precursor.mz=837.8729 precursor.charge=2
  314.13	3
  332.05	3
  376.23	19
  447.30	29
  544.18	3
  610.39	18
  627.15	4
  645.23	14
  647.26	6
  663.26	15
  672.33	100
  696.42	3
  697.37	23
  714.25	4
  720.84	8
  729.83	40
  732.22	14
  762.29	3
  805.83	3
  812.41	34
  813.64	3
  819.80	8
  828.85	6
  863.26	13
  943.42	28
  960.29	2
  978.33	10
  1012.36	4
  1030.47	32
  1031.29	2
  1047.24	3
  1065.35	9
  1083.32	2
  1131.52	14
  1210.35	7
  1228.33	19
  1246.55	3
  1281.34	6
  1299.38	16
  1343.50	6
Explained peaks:
314.13 → b3-18
332.05 → b3
376.23 → y1
447.30 → y2
544.18 → b5
610.39 → y3
627.15 → b6-18
645.23 → b6
663.26 → y10-18^2
672.33 → y10^2
697.37 → y4
714.25 → b7-18
720.84 → y11-18^2
729.83 → y11^2
732.22 → b7
812.41 → y5
828.85 → prec-18^2
863.26 → b8
943.42 → y6
960.29 → b9-18
978.33 → b9
1012.36 → y7-18
1030.47 → y7
1031.29 → y7+i
1047.24 → b10-18
1065.35 → b10
1131.52 → y8
1210.35 → b11-18
1228.33 → b11
1246.55 → y9
1281.34 → b12-18
1299.38 → b12
1343.50 → y10
Peptide: SEDPDTSMDSYAK(tmt) (prob. 99%)
Modifications: a TMT 6/10/11-plex tag on K13; Elemental formula: C66[13C]4H108N15[15N]O29S; Error: +1.1 ppm; Intensity explained: 95%; Backbone bonds with an ion: 11 of 12; From protein: Carnitine O-palmitoyltransferase 1, liver isoform (CPT1A, P50416); Protein positions: 429-441; Taxon: Homo sapiens; Observed mass: 1673.731 Da; Residues whose order the peaks leave open: S1-E2

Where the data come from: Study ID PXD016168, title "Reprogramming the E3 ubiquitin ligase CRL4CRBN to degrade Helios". Source organism: Homo sapiens. The sample: run type: fraction series; strain: Jurkat; material: cells; health: T-cell acute lymphoblastic leukemia cell line; time: 4 hours; tmt channels: vehicle (DMSO) x3, ALV1 1 µM, ALV2 1 µM; fraction: 1. Digestion protease: trypsin. The mass spectrometer used was Orbitrap Fusion Lumos, with CID as the fragmentation method. Fragments were measured at unit resolution, so match them within 0.5 m/z.